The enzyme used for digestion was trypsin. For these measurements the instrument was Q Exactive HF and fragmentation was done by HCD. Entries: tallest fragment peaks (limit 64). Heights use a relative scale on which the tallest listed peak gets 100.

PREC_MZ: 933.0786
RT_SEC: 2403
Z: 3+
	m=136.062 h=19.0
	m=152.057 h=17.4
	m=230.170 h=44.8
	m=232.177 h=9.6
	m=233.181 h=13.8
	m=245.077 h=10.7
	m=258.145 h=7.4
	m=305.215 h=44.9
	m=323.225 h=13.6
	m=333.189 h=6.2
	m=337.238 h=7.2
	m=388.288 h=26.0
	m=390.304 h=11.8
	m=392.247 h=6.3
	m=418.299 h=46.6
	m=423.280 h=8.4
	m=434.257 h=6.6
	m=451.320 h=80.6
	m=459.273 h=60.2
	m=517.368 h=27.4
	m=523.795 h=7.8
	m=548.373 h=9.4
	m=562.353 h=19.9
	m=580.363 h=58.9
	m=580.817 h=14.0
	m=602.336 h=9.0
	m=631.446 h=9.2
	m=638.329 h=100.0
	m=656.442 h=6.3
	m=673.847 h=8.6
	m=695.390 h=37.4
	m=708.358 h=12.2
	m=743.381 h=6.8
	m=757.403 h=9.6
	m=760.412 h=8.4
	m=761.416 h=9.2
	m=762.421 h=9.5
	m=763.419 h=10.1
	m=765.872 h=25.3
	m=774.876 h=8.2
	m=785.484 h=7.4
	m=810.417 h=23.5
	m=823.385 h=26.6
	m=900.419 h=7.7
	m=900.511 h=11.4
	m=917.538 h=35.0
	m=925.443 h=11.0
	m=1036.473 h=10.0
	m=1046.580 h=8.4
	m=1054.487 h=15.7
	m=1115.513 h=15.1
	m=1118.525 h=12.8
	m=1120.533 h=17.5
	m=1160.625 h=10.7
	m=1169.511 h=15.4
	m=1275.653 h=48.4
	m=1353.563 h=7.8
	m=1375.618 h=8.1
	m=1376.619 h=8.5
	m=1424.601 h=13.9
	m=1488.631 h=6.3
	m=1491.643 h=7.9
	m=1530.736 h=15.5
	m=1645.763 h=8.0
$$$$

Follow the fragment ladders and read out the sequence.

Charge 3+ and m/z 933.0786 put the neutral mass of the precursor at 2796.214 Da.

y-ion ladder, read starting at the C-terminus, from H2O plus a proton (19.018):
y1 451.320: +432.302 = K(+304.21)
y2 580.363: +129.043 = E
y3 695.390: +115.027 = D
y4 810.417: +115.027 = D
y5 925.443: +115.026 = D
y6 1054.487: +129.044 = E
y7 1169.511: +115.024 = D
MH+ minus the last y ion: 1627.71 = a gap (residues unknown)

Starting from a proton (1.007), the b series reads from the N-terminus:
b1 418.299: +417.292 = L/I with the terminal +304.21
b2 517.368: +99.069 = V
b(n) 917.538: +400.170 = a gap (residues unknown)
b(n) 1046.580: +129.042 = E
b(n) 1160.625: +114.045 = N
b(n) 1275.653: +115.028 = D

Given the precursor mass, the b ion at 1275.653 and the y ion at 1169.511 break bonds that are 353.06 apart: a gap (residues unknown)

What the steps support is (+304.21)-LV(400.170 Da)END(353.06 Da)DEDDDEK(+304.21); they leave the rest open. L = Leu or Ile.

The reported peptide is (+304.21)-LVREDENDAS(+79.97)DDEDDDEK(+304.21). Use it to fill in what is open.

- RED: calculated 400.171, observed 400.170
- AS(+79.97)D: calculated 353.062, observed 353.06
Total: 2796.211 Da calculated, 2796.214 Da from the precursor.

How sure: confident, 99%
Marked peaks:
451.320: y1
580.363: y2
695.390: y3
810.417: y4
925.443: y5
1054.487: y6
1169.511: y7
418.299: b1
517.368: b2
337.238: b3(2+)
917.538: b5
459.273: b5(2+)
1046.580: b6
523.795: b6(2+)
1160.625: b7
580.817: b7(2+)
1275.653: b8
638.329: b8(2+)
673.847: b9(2+)
562.353: y2-H2O
1036.473: y6-H2O
1353.563: y9-H3PO4
1424.601: y10-H3PO4
656.442: b3-NH3
785.484: b4-NH3
900.511: b5-NH3
708.358: b10-H3PO4(2+)
1530.736: b11-H3PO4
765.872: b11-H3PO4(2+)
1645.763: b12-H3PO4
823.385: b12-H3PO4(2+)
390.304: a1
900.419: parent-H3PO4(3+)
245.077: internal ED
305.215: cleaved tag